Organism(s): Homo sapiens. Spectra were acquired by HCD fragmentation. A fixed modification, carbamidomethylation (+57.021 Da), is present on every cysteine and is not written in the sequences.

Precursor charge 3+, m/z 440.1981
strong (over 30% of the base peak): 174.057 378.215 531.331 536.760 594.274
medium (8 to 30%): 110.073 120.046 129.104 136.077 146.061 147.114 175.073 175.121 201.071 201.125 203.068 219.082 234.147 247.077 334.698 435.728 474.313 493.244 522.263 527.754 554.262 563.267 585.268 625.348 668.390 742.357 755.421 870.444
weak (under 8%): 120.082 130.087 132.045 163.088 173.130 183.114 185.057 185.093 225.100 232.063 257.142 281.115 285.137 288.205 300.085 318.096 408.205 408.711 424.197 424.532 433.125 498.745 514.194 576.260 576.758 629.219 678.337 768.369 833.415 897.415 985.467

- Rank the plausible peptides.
  #1 MDSDDSHGSVLR - confident, 99%

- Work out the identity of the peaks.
  110.073 is imm H, 175.073 is int(DS-CO), 175.121 is y1+, 185.057 is int(DS-H2O), 203.068 is int(DS), 219.082 is a2+, 225.100 is int(SH), 247.077 is b2+, 288.205 is y2+, 300.085 is int(DSD-H2O), 318.096 is int(DSD), 334.698 is y6++, 378.215 is y7++, 433.125 is int(DSDD), 435.728 is y8++, 474.313 is y4+, 493.244 is y9++, 527.754 is y10-H2O++, 531.331 is y5+, 536.760 is y10++, 585.268 is y11-H2O++, 594.274 is y11++, 668.390 is y6+, 755.421 is y7+, 870.444 is y8+

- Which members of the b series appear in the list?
  b2.

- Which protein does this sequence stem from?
  ATP-dependent (S)-NAD(P)H-hydrate dehydratase (NAXD, Q8IW45), residues 222 to 233.